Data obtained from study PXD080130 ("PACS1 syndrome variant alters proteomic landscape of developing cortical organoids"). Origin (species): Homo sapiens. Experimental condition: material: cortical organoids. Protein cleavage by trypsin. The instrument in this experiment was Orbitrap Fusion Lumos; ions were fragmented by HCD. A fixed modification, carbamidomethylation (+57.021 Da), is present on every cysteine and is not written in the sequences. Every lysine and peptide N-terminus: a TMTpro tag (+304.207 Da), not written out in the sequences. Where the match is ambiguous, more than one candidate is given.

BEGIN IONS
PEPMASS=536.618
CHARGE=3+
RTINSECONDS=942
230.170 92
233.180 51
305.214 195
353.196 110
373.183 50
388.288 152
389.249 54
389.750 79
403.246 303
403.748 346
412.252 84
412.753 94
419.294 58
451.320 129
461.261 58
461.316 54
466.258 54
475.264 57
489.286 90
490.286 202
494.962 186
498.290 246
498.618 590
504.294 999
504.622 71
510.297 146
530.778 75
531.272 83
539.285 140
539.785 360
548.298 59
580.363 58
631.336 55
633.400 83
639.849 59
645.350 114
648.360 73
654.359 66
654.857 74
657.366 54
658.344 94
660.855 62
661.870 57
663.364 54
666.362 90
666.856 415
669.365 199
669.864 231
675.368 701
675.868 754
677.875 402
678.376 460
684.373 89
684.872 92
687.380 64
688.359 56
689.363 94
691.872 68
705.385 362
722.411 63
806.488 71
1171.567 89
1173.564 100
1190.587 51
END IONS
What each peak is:
  451.32 y1
  580.36 y2
  461.32 b1
  705.39 b3
  353.20 b3²⁺
  403.25 y4-H3PO4²⁺
  687.38 b3-H2O
  688.36 b3-NH3
  305.21 whole tag
Assignment: REDS(ph)REK
Match probability: 0.90
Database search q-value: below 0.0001; From protein: YLP motif-containing protein 1 (YLPM1, P49750); Residues: 1065-1071; Organism: Homo sapiens